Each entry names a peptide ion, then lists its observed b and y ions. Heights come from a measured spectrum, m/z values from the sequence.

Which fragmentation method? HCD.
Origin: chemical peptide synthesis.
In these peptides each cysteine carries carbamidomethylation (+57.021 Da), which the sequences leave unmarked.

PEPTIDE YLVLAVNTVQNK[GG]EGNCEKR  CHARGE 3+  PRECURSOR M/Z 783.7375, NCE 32
175.1190;14 [y1]
277.1547;100 [b2]
303.2139;9 [y2]
376.2231;26 [b3]
432.2565;2 [y3]
489.3072;2 [b4]
560.3442;3 [b5]
592.2872;7 [y4]
624.7911;3 [y9(2+)]
688.8204;9 [y10(2+)]
706.3301;8 [y5]
738.3546;12 [y11(2+)]
763.3516;27 [y6]
788.8785;21 [y12(2+)]
845.8999;35 [y13(2+)]
892.3942;25 [y7]
895.4341;32 [y14(2+)]
930.9527;49 [y15(2+)]
987.4947;46 [y16(2+)]
1037.0289;28 [y17(2+)]
1134.5320;13 [y8]
1248.5750;23 [y9]
1376.6335;29 [y10]
1475.7019;10 [y11]
1576.7496;5 [y12]
1690.7926;6 [y13]

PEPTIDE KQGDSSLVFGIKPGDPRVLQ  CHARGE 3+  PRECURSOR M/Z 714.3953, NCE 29
147.0764;12 [y1]
257.1608;2 [b2]
260.1605;2 [y2]
429.2092;2 [b4]
441.2456;5 [y8(2+)]
505.2931;6 [y9(2+)]
510.2614;2 [b10(2+)]
612.3828;100 [y5]
663.8801;2 [y12(2+)]
713.4142;1 [y13(2+)]
716.3574;5 [b7]
765.4016;30 [b15(2+)]
784.4312;1 [y7]
815.4258;6 [b8]
856.9883;2 [y16(2+)]
881.4839;24 [y8]
943.0125;6 [y18(2+)]
962.4942;3 [b9]
998.0547;1 [b19(2+)]
1007.0418;4 [y19(2+)]
1009.5789;3 [y9]
1019.5156;6 [b10]
1132.5997;9 [b11]
1179.6844;1 [y11]

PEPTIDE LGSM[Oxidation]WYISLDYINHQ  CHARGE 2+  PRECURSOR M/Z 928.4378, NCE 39
147.0764;21 [y1]
171.1128;24 [b2]
258.1448;35 [b3]
284.1353;100 [y2]
398.1783;57 [y3]
405.1802;17 [b4]
495.2380;2 [y8(2+)]
511.2623;13 [y4]
591.2595;4 [b5]
674.3256;17 [y5]
754.3229;3 [b6]
789.3526;9 [y6]
843.3851;6 [y13(2+)]
867.4069;1 [b7]
902.4366;5 [y7]
954.4390;2 [b8]
989.4687;14 [y8]
1102.5527;9 [y9]
1265.6161;5 [y10]
1451.6954;2 [y11]

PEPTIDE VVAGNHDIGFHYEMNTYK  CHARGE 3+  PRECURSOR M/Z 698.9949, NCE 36
147.1128;72 [y1]
199.1441;100 [b2]
270.1812;8 [b3]
310.1761;60 [y2]
411.2238;32 [y3]
525.2667;32 [y4]
543.2397;23 [y8(2+)]
574.2858;17 [b11(2+)]
578.3045;8 [b6]
645.2846;12 [y10(2+)]
655.8174;7 [b12(2+)]
656.3073;41 [y5]
693.3315;20 [b7]
701.8267;8 [y11(2+)]
720.3387;26 [b13(2+)]
785.3498;56 [y6]
806.4155;9 [b8]
827.8696;17 [y13(2+)]
842.8805;5 [b15(2+)]
863.4370;17 [b9]
884.8911;6 [y14(2+)]
893.4043;5 [b16(2+)]
913.4017;8 [y15(2+)]
948.4131;78 [y7]
948.9203;15 [y16(2+)]
1010.5054;17 [b10]
1085.4720;25 [y8]
1147.5643;6 [b11]
1232.5405;5 [y9]
1289.5619;27 [y10]
1402.6460;12 [y11]
1517.6730;13 [y12]